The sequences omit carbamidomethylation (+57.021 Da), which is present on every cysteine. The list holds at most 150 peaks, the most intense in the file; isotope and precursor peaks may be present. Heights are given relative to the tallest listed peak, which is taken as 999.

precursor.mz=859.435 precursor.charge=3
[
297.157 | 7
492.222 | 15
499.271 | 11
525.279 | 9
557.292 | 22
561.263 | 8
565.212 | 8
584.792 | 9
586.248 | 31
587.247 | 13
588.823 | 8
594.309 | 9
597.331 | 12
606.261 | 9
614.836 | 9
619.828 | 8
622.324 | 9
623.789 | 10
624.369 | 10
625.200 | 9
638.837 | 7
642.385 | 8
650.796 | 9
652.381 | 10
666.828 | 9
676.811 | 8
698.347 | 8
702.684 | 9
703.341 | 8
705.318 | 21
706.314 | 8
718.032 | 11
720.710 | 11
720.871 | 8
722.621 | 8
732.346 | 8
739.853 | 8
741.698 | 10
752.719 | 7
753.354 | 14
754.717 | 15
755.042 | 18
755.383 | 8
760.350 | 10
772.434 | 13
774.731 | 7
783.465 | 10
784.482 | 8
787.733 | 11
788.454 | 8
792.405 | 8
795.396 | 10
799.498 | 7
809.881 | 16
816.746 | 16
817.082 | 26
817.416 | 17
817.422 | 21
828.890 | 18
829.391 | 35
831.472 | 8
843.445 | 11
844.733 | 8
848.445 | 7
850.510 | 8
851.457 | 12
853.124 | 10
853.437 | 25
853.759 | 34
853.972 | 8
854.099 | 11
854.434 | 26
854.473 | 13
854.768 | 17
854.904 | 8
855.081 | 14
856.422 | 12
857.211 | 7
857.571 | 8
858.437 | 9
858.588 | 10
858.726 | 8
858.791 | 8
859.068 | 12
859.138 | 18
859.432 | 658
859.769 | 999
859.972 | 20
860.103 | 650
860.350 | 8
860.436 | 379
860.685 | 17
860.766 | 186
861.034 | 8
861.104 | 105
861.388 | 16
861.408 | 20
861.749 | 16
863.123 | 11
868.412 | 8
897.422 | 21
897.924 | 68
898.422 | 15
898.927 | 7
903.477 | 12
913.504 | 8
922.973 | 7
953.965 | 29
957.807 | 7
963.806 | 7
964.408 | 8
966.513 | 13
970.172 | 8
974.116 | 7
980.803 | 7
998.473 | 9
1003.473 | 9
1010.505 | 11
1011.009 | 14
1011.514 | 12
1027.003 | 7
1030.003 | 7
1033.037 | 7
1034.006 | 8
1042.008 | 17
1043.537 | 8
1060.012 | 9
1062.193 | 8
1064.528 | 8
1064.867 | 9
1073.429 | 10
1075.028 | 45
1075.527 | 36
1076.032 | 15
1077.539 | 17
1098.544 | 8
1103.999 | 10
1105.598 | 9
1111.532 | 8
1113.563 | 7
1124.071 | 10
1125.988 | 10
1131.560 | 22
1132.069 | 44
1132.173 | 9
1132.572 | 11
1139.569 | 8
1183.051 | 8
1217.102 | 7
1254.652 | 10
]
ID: GASVIELIHTATLVHDDVVDDSNR [strong]
PTMs: none | Molecular formula: C109H178N32O40 | Explained intensity: 69% | Cleavages seen: 12 of 23 | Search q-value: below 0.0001 | Observed mass: 2575.283 Da | Residues the ladder does not order: G1-A2, T10-T12, L13-V14, H15-V18, V19-D20, D21-R24
Annotated peaks: 297.157 is b4-18 | 557.292 is b6 | 586.248 is y10(2+) | 597.331 is b12(2+) | 705.318 is y6 | 783.465 is b8 | 787.733 is y21(3+) | 816.746 is y22(3+) | 817.082 is y22(3+) isotope | 817.416 is y22(3+) 2nd isotope | 817.422 is y22(3+) 2nd isotope | 828.890 is y15(2+) | 829.391 is y15(2+) isotope | 853.437 is precursor-18(3+) | 853.759 is precursor-17(3+) | 854.099 is precursor-17(3+) isotope | 854.434 is precursor-17(3+) 2nd isotope | 854.768 is precursor-17(3+) 3rd isotope | 859.432 is precursor(3+) | 859.769 is precursor(3+) isotope | 860.103 is precursor(3+) 2nd isotope | 860.436 is precursor(3+) 3rd isotope | 897.422 is y16(2+) | 953.965 is y17(2+) | 1010.505 is y18(2+) | 1011.009 is y18(2+) isotope | 1011.514 is y18(2+) 2nd isotope | 1043.537 is b20(2+) | 1075.028 is y19(2+) | 1075.527 is y19(2+) isotope | 1076.032 is y19(2+) 2nd isotope | 1131.560 is y20(2+) | 1132.069 is y20(2+) isotope | 1132.572 is y20(2+) 2nd isotope

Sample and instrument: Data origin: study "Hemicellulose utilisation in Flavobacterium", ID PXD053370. Sample source (organism): Flavobacterium sp. F52. Recorded for this sample: strain: DSM2064 (UW101); material: whole cells; medium: minimal A medium with xyloglucan. Protease for the digest: trypsin. Instrument: Orbitrap Fusion.